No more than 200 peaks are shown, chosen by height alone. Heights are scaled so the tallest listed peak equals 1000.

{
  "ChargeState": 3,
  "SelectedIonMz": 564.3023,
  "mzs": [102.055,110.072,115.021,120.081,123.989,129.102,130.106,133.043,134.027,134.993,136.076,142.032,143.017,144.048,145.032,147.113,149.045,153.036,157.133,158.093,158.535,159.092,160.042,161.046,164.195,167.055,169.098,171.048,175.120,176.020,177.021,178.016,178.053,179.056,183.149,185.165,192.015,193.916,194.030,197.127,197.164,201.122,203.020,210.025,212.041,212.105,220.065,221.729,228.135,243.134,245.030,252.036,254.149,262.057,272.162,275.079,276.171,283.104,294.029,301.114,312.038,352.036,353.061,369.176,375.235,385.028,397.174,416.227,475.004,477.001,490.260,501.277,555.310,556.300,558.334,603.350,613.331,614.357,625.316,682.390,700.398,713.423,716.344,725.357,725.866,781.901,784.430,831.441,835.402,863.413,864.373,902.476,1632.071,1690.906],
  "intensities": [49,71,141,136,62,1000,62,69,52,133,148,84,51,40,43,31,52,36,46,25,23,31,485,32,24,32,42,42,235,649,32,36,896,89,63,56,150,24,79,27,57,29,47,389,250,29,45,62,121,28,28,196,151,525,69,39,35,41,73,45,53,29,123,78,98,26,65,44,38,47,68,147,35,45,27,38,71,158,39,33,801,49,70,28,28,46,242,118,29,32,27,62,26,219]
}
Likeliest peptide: KLEAC(cam)GGFKPIDTVR [confident]
Elemental formula: C74H123N21O22S
Precursor neutral mass: 1689.885 Da
Ion assignments: [(102.06, "Imm-E"), (120.08, "Imm-F"), (133.04, "Imm-C(cam)"), (158.09, "y1-NH3"), (175.12, "y1"), (375.24, "y3"), (490.26, "y4"), (603.35, "y5"), (625.32, "y11²⁺"), (682.39, "y6-H2O"), (700.40, "y6"), (716.34, "b7"), (725.36, "y13²⁺"), (781.90, "y14²⁺"), (863.41, "b8")]

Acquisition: Proteins were cut into peptides with trypsin. Which instrument? Orbitrap Fusion. Note that fragments of known charge are reported as if singly charged.